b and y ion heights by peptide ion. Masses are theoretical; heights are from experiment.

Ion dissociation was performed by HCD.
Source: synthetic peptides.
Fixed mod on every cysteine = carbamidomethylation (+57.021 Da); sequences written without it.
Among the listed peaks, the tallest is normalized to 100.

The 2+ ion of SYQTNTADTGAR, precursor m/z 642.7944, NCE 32
    175.119 / 12 (y1)
    246.156 / 3 (y2)
    251.103 / 41 (b2)
    303.178 / 15 (y3)
    379.161 / 19 (b3)
    404.225 / 81 (y4)
    480.209 / 9 (b4)
    517.747 / 3 (y10^2)
    519.252 / 42 (y5)
    590.289 / 52 (y6)
    691.337 / 43 (y7)
    695.299 / 1 (b6)
    805.380 / 58 (y8)
    906.428 / 100 (y9)
    1034.486 / 29 (y10)

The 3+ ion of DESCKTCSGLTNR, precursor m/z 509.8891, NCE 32
    175.119 / 31 (y1)
    245.077 / 55 (b2)
    289.162 / 5 (y2)
    332.109 / 4 (b3)
    390.210 / 52 (y3)
    503.294 / 19 (y4)
    518.764 / 38 (y9^2)
    560.315 / 44 (y5)
    598.779 / 29 (y10^2)
    642.295 / 100 (y11^2)
    647.347 / 49 (y6)
    807.378 / 32 (y7)
    908.425 / 58 (y8)
    1036.520 / 14 (y9)

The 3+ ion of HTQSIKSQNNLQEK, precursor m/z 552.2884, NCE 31
    147.113 / 31 (y1)
    239.114 / 63 (b2)
    276.155 / 29 (y2)
    367.172 / 7 (b3)
    391.711 / 5 (b7^2)
    404.214 / 16 (y3)
    454.204 / 18 (b4)
    455.741 / 7 (b8^2)
    480.741 / 11 (y8^2)
    512.762 / 4 (b9^2)
    517.298 / 11 (y4)
    544.788 / 22 (y9^2)
    567.289 / 30 (b5)
    569.784 / 14 (b10^2)
    601.330 / 3 (y10^2)
    626.326 / 12 (b11^2)
    631.341 / 15 (y5)
    644.846 / 20 (y11^2)
    690.355 / 12 (b12^2)
    695.383 / 9 (b6)
    708.876 / 42 (y12^2)
    745.384 / 34 (y6)
    754.876 / 14 (b13^2)
    759.400 / 100 (y13^2)
    873.442 / 15 (y7)
    910.474 / 3 (b8)
    960.474 / 57 (y8)
    1088.569 / 11 (y9)

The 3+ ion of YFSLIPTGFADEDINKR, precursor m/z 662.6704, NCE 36
    175.119 / 39 (y1)
    303.214 / 10 (y2)
    311.139 / 61 (b2)
    387.709 / 2 (y6^2)
    398.171 / 41 (b3)
    417.257 / 17 (y3)
    445.222 / 5 (y7^2)
    480.741 / 15 (y8^2)
    511.255 / 5 (b4)
    530.341 / 63 (y4)
    554.275 / 12 (y9^2)
    582.786 / 32 (y10^2)
    633.310 / 32 (y11^2)
    645.368 / 32 (y5)
    681.836 / 100 (y12^2)
    738.378 / 10 (y13^2)
    774.410 / 59 (y6)
    889.437 / 61 (y7)
    960.474 / 83 (y8)
    1107.543 / 24 (y9)
    1164.564 / 76 (y10)
    1265.612 / 51 (y11)
    1362.665 / 80 (y12)

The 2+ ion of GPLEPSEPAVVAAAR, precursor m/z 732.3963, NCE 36
    155.081 / 46 (b2)
    175.119 / 8 (y1)
    246.156 / 1 (y2)
    268.166 / 25 (b3)
    377.732 / 3 (y8^2)
    388.230 / 4 (y4)
    397.208 / 9 (b4)
    487.299 / 6 (y5)
    534.296 / 1 (y11^2)
    581.293 / 4 (b6)
    586.367 / 2 (y6)
    657.404 / 3 (y7)
    754.457 / 45 (y8)
    883.500 / 5 (y9)
    970.532 / 10 (y10)
    1067.584 / 100 (y11)
    1196.627 / 9 (y12)
    1309.711 / 3 (y13)

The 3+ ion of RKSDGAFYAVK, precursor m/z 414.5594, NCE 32
    147.113 / 100 (y1)
    186.621 / 3 (b3^2)
    240.644 / 5 (y4^2)
    244.135 / 24 (b4^2)
    246.181 / 52 (y2)
    272.646 / 5 (b5^2)
    285.203 / 9 (b2)
    308.164 / 7 (b6^2)
    314.179 / 7 (y5^2)
    317.218 / 51 (y3)
    372.235 / 16 (b3)
    381.698 / 22 (b7^2)
    463.230 / 14 (b8^2)
    480.282 / 65 (y4)
    487.262 / 36 (b4)
    498.749 / 3 (b9^2)
    544.284 / 22 (b5)
    615.321 / 50 (b6)
    627.350 / 36 (y5)
    698.387 / 5 (y6)
    755.409 / 8 (y7)
    762.389 / 37 (b7)
    925.453 / 10 (b8)
    996.490 / 17 (b9)